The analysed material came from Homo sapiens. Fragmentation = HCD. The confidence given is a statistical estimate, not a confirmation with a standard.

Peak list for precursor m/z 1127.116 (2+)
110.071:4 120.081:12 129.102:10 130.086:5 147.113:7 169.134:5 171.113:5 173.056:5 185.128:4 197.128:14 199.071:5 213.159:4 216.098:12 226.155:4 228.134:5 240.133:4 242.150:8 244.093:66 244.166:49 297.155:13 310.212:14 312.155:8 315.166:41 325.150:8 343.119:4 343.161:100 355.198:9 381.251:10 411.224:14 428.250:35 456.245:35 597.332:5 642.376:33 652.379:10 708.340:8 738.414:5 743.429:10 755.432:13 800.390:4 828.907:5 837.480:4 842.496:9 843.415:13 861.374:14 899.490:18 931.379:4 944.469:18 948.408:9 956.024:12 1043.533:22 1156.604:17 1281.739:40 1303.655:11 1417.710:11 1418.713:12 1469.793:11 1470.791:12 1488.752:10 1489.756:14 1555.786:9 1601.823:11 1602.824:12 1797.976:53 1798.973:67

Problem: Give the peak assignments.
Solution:
343.161,b_4
1798.973,y_17 isotope
244.093,b_3
1797.976,y_17
244.166,y_2
315.166,a_4
456.245,b_5
428.250,a_5
1043.533,y_10
899.490,y_17++
944.469,y_9
1156.604,y_11
1489.756,y_14 isotope
310.212,int(VIP)
197.128,int(PV)
843.415,y_8
1418.713,y_13 isotope
956.024,y_18++
120.081,F immonium
216.098,a_3
1417.710,y_13
1488.752,y_14
129.102,y_1-H2O
381.251,int(AVIP)
325.150,b_4-H2O
147.113,y_1
228.134,int(GAV)
169.134,int(PV-CO)
173.056,b_2
171.113,int(AV)
130.086,y_1-NH3
185.128,int(LA)
213.159,int(VI)
226.155,y_2-H2O

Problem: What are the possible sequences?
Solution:
  N[+0.9840]GAVIPVLANFIVTGEEQGVPK, probability 0.99

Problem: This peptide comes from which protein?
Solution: Methylmalonyl-CoA mutase, mitochondrial (MMUT, P22033), residues 189 to 210.

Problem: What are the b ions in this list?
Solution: b2, b3, b4 and b5.

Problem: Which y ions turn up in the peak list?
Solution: y1, y2, y8, y9, y10, y11, y13, y14, y17 and y18.

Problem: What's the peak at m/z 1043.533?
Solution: The peak at m/z 1043.533 is the ion y_10, which here means the last 10 residues (VTGEEQGVPK), charge 1+.